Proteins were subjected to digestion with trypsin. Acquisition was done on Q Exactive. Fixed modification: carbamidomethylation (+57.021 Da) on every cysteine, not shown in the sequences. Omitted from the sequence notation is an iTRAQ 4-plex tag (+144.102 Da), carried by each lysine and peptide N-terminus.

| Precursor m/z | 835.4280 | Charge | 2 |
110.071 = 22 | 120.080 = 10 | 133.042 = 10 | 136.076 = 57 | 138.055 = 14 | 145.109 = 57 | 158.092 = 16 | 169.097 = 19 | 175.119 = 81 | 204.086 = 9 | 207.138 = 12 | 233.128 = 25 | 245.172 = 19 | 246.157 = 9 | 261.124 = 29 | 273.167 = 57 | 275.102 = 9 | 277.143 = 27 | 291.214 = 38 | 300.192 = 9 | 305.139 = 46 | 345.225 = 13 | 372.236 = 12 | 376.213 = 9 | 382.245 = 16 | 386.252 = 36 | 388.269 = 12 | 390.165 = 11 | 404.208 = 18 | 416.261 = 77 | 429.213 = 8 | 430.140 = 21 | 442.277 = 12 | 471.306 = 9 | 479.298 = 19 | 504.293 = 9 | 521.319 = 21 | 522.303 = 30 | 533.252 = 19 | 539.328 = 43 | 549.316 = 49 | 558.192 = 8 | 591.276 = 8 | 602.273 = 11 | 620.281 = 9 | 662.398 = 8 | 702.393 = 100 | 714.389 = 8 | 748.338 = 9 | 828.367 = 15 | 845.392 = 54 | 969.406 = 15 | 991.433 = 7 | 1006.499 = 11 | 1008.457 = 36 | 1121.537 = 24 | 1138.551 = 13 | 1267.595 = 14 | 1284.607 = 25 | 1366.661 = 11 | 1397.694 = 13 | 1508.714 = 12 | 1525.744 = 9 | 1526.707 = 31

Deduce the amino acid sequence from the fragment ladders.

A precursor at m/z 835.4280 with charge 2+ means a neutral mass of 1668.841 Da.

y series, reading in from the C-terminus, initial value water plus a proton (19.018):
y1 175.119: +156.101 = R
y3 345.225: +170.106 = possibly A + V, or G + L/I (order not shown)
y4 416.261: +71.036 = A
y? 748.338: +332.077 = unidentified residues
y? 845.392: +97.054 = P
y? 1008.457: +163.065 = Y
y? 1121.537: +113.080 = L/I
y? 1284.607: +163.070 = Y
y? 1397.694: +113.087 = L/I
Intact peptide (MH+) less the final y ion: 272.15 = Q with the terminal +144.10

b series, read from the N-terminus, starting from a proton (1.007):
b1 273.167: +272.160 = Q with the terminal +144.10
b2 386.252: +113.085 = L/I
b3 549.316: +163.064 = Y
b4 662.398: +113.082 = L/I

From these steps alone: QLYLYP<332.077>A<170.106>R. L stands for leucine or isoleucine, which have the same mass.

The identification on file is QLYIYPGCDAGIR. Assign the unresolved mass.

332.077 = GC[+57.0215]D (calculated 332.079)
170.106 = GI (calculated 170.106)
Peptide mass: 1668.842 Da (calculated).

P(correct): 0.99
Ions assigned:
immonium C(cam)	133.04
immonium Y	136.08
whole tag	145.11
y(1)-NH3	158.09
y(1)	175.12
int YP-CO	233.13
a(1)	245.17
int YP	261.12
b(1)	273.17
y(3)	345.23
b(2)	386.25
y(4)	416.26
int PGCD	430.14
a(3)	521.32
b(3)	549.32
b(4)	662.40
y(7)	748.34
y(8)-NH3	828.37
y(8)	845.39
y(9)-NH3	991.43
y(9)	1008.46
y(10)	1121.54
y(11)	1284.61
y(12)	1397.69